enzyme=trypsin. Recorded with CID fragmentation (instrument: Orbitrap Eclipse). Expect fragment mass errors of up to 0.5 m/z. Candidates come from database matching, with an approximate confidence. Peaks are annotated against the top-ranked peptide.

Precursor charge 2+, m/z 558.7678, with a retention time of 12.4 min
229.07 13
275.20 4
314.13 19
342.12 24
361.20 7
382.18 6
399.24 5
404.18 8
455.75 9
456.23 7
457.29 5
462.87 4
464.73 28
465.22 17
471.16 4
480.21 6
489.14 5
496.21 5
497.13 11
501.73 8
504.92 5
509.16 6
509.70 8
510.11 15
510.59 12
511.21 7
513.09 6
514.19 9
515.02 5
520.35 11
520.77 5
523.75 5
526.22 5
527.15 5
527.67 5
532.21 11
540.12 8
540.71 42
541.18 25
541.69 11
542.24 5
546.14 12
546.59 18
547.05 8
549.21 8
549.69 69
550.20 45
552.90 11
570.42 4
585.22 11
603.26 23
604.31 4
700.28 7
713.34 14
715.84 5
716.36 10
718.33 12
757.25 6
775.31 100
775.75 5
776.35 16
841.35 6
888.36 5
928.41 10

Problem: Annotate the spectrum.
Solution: y5 at 585.22; y7 +GA at 713.34; y8 +Q at 841.35; y9 +S at 928.41; y9²⁺ at 464.73; b4 at 404.18; b6 +GA at 532.21; b6-H2O at 514.19; parent-H2O²⁺ at 549.69

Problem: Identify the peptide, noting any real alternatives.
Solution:
1) STSQGAQTSLH, probability 0.99

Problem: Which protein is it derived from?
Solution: Retinol dehydrogenase 12 (Rdh12, Q8BYK4), residues 257 to 267.

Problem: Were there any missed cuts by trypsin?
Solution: Missed cleavages: none.